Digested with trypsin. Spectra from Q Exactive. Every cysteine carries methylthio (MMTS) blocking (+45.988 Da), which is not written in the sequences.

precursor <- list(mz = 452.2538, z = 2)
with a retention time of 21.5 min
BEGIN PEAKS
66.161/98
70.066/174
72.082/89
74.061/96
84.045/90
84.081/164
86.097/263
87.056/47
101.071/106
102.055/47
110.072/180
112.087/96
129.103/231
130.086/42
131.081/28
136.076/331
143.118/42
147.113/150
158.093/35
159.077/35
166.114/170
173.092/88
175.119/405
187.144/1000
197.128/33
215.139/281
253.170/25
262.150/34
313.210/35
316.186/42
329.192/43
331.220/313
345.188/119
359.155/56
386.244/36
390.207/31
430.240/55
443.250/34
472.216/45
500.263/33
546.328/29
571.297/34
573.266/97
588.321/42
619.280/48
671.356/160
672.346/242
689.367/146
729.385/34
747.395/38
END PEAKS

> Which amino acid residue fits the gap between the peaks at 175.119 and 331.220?
The residue mass of arginine (R) is 156.101, which matches the gap of 156.101.

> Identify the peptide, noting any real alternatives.
1. TITAADRR, high, 98%

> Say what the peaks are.
175.119 y1; 331.220 y2; 588.321 y5; 689.367 y6; 345.188 y6^2+; 215.139 b2; 316.186 b3; 729.385 b7; 158.093 y1-NH3; 313.210 y2-H2O; 571.297 y5-NH3; 671.356 y6-H2O; 672.346 y6-NH3; 197.128 b2-H2O; 74.061 a1; 187.144 a2; 443.250 p-H2O^2+; 173.092 internal-TA; 359.155 internal-TAAD; 86.097 Imm-L/I; 112.087 Imm-R-NH3

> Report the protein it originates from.
Cytoplasmic 60S subunit biogenesis factor REH1 (REH1, Q06709), residues 377 to 384.

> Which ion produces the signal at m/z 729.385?
Peak at m/z 729.385, assigned b7: the first 7 residues (TITAADR), charge 1+.

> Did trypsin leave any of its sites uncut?
1, after R7.

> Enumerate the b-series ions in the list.
b2, b3 and b7.